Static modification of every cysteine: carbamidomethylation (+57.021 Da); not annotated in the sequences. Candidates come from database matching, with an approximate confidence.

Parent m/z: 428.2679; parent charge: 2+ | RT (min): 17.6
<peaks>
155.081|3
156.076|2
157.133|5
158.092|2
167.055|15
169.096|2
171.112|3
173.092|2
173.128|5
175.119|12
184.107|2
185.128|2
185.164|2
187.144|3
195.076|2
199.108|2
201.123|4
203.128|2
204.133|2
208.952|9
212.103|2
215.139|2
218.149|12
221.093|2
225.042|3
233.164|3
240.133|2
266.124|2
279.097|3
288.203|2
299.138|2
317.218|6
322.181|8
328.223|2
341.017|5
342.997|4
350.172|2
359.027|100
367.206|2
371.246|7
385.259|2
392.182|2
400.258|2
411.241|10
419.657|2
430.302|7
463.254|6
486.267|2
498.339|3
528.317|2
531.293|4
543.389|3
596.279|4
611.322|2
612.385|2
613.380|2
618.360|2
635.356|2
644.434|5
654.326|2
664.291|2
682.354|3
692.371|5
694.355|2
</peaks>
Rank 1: NPTILVAK
Probability: 99%
Molecular formula: C39H70N10O11
Precursor mass error: -1.5 ppm
Observed mass: 854.521 Da
Stretches of unproven order: A7-K8
Peak labels: y2 at 218.149 | y3 at 317.218 | y4 at 430.302 | y5 at 543.389 | y6 at 644.434 | y7 2+ at 371.246 | b2 at 212.103 | y2-NH3 at 201.123 | b2-NH3 at 195.076 | a2 at 184.107

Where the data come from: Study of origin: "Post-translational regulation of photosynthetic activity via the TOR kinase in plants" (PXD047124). Sample organism: Nicotiana benthamiana. Recorded for this sample: material: leaf; treatment: biotin labelling; time: 30 min; extract: streptavidin enrichment of biotinylated proteins. Proteolysis: trypsin. Note that the data were acquired on Q Exactive with HCD fragmentation.